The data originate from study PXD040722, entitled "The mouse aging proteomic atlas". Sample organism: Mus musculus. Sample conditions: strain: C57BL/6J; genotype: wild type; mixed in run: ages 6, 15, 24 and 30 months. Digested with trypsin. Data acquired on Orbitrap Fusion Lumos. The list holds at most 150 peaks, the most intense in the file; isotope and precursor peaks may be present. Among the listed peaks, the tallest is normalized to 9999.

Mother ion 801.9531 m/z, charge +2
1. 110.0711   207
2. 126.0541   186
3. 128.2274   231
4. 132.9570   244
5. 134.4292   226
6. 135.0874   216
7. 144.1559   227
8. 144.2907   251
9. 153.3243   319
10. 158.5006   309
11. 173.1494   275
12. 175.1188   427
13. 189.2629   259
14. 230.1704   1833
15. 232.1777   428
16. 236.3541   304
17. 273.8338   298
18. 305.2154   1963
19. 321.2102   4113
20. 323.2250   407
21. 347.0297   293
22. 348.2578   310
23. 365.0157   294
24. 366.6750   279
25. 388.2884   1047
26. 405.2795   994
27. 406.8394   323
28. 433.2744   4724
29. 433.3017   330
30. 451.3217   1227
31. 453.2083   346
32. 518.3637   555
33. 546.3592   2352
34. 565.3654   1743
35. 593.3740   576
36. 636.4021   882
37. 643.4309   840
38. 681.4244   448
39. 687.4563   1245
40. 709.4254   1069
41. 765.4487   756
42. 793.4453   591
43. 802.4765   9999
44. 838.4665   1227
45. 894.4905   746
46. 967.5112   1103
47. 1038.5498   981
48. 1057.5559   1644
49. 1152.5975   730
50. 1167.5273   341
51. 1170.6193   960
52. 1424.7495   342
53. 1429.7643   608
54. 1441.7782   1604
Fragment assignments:
  451.3217 y1
  565.3654 y2
  636.4021 y3
  765.4487 y4
  894.4905 y5
  1057.5559 y6
  433.2744 b1
  546.3592 b2
  709.4254 b3
  838.4665 b4
  967.5112 b5
  1038.5498 b6
  1152.5975 b7
  405.2795 a1
  518.3637 a2
  681.4244 a3
  793.4453 precursor-NH3 2+
  305.2154 intact tag
Match: (tmtpro)-QIYEEANK(tmtpro) (99%)
Theoretical neutral mass: 1601.8910 Da | Mass error: +0.4 ppm | Neutral mass: 1601.892 Da